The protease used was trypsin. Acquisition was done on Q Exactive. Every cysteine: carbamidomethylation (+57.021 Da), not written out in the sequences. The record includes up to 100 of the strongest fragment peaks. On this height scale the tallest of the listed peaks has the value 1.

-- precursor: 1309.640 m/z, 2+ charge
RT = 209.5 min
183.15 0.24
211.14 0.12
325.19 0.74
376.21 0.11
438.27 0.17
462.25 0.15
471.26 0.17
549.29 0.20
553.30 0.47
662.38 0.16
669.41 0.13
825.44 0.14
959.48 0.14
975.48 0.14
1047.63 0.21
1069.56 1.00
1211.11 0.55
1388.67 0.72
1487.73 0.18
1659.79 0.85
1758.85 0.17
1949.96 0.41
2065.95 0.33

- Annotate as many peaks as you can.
  183.15: a2 | 211.14: b2 | 325.19: b3 | 438.27: b4 | 462.25: y4 | 549.29: y5 | 553.30: b5 | 662.38: y6 | 825.44: y7 | 959.48: b9 | 1069.56: y9 | 1388.67: y12 | 1487.73: y13 | 1659.79: y15 | 1758.85: y16 | 2065.95: y19

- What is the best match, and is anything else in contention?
  PINLDGSYVGDVGFDPFYLSSIDK
Estimated probability: 99%

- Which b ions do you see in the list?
  b2, b3, b4, b5 and b9.

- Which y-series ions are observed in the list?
  y4, y5, y6, y7, y9, y12, y13, y15, y16 and y19.